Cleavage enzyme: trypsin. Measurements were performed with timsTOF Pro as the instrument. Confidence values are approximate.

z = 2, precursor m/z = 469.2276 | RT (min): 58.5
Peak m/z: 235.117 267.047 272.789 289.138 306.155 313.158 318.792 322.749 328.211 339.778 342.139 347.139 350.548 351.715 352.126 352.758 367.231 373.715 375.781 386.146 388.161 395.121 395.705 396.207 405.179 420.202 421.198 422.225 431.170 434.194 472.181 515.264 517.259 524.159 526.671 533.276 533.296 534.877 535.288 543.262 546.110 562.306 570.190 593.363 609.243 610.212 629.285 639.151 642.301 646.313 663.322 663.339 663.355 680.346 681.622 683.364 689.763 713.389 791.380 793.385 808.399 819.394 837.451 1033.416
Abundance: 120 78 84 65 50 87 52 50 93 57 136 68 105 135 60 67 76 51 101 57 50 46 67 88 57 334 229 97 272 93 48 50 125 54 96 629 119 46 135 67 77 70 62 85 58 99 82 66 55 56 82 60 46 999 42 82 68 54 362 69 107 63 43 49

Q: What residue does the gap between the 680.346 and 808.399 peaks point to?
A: With a residue mass of 128.059, glutamine (Q) matches the gap of 128.053.

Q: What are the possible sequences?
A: EQFLNMR
Posterior probability: 98%

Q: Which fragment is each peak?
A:
- y2, 306.155
- y3, 420.202
- y4, 533.296
- y5, 680.346
- y6, 808.399
- b3, 405.179
- y2-NH3, 289.138
- y5-NH3, 663.322
- y6-NH3, 791.380

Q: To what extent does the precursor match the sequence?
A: The mass error is -8.6 ppm, as the calculated m/z is 469.2316.

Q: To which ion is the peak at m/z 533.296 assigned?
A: The signal at m/z 533.296 corresponds to y4, namely the last 4 residues (LNMR), charge 1+.

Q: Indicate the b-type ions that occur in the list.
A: b3.